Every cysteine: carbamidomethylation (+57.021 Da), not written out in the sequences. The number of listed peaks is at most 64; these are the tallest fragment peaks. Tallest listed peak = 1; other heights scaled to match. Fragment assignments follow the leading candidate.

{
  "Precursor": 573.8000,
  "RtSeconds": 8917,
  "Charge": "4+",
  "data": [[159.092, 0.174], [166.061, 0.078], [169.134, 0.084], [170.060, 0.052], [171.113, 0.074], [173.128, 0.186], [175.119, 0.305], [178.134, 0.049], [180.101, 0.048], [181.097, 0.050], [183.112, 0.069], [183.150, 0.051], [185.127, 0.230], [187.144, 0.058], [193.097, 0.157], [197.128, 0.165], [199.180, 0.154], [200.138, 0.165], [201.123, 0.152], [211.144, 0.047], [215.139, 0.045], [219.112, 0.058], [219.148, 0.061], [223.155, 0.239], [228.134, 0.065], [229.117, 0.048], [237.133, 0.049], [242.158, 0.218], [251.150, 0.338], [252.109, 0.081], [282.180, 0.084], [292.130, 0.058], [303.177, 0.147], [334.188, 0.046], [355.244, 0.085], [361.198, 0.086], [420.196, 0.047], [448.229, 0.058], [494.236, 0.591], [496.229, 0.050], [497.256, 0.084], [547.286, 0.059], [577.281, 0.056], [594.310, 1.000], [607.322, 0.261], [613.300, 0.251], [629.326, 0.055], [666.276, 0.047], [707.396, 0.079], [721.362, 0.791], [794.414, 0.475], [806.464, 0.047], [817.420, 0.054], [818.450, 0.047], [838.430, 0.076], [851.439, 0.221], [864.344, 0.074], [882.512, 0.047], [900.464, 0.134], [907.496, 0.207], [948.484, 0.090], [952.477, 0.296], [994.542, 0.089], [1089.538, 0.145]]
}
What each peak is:
int. PV-CO: 169.134
y1+: 175.119
int. LP-CO: 183.150
int. IA: 185.127
int. PV: 197.128
int. IN-CO: 200.138
int. DI-CO: 201.123
int. LP: 211.144
a2+: 223.155
int. IN: 228.134
int. DI: 229.117
int. VH: 237.133
b2+: 251.150
int. HN: 252.109
y2+: 303.177
int. PVH: 334.188
b3-H2O+: 361.198
int. PGHQ: 420.196
int. PVHN: 448.229
b4+: 494.236
int. HNML: 496.229
y4+: 497.256
y5-NH3+: 577.281
y5+: 594.310
b5+: 607.322
y6+: 707.396
b6+: 721.362
b7-NH3+: 817.420
y7+: 838.430
y17-NH3++: 948.484
y8+: 952.477
y9+: 1089.538
Best hit: HLQDINIATPVHNMLPGHQR isolated at M+1
Chance of being right: 0.90
Elemental formula: C99H159N33O28S
Monoisotopic mass: 2290.1753 Da
Intensity explained: 63%
Cleavages seen: 12 of 19
Protein match: Rho guanine nucleotide exchange factor 10 (ARHGEF10, O15013)
Residues: 1142-1161
Taxon: Homo sapiens
Precursor neutral mass: 2291.171 Da (M+1 peak)

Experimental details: The analysed material came from Homo sapiens. Sample conditions: method: SILAC spike-in standard, Q Exactive LC-MS/MS. The protease here was trypsin. The technique used to fragment the peptides was HCD.